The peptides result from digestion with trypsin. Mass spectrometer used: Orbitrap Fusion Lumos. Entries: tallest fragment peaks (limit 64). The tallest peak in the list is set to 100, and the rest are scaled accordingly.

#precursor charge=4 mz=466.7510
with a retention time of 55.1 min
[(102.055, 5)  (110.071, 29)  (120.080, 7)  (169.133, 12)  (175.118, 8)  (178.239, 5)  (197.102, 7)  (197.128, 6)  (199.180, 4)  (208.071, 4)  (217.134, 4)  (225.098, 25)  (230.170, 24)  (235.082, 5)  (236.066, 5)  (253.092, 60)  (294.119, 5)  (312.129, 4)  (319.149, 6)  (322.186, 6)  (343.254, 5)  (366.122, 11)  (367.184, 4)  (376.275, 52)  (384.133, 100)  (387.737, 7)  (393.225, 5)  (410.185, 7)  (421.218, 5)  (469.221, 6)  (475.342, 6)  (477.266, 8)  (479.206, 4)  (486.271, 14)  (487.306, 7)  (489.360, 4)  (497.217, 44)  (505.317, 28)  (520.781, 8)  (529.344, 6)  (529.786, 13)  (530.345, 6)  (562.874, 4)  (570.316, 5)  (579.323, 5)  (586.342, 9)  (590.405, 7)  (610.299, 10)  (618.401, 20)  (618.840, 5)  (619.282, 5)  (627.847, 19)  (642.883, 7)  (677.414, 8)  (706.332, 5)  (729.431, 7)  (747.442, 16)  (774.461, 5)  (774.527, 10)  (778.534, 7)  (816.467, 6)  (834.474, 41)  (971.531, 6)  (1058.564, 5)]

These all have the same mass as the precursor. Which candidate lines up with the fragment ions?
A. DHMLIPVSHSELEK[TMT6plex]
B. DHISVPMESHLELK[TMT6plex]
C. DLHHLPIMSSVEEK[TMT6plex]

Option A.

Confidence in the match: 0.99
Fragment ions: 102.055 -> Imm-E | 110.071 -> Imm-H | 169.133 -> internal-PV-CO | 197.128 -> internal-PV | 225.098 -> a2 | 230.170 -> cleaved tag | 235.082 -> b2-H2O | 253.092 -> b2 | 294.119 -> internal-SHS-H2O | 312.129 -> internal-SHS | 366.122 -> b3-H2O | 376.275 -> y1 | 384.133 -> b3 | 421.218 -> internal-PVSH | 469.221 -> a4 | 477.266 -> y6-H2O++ | 479.206 -> b4-H2O | 486.271 -> y6++ | 487.306 -> y2-H2O | 497.217 -> b4 | 505.317 -> y2 | 520.781 -> y7-H2O++ | 529.786 -> y7++ | 570.316 -> y8-H2O++ | 579.323 -> y8++ | 610.299 -> b5 | 618.401 -> y3 | 618.840 -> y9-H2O++ | 627.847 -> y9++ | 729.431 -> y4-H2O | 747.442 -> y4 | 816.467 -> y5-H2O | 834.474 -> y5 | 971.531 -> y6 | 1058.564 -> y7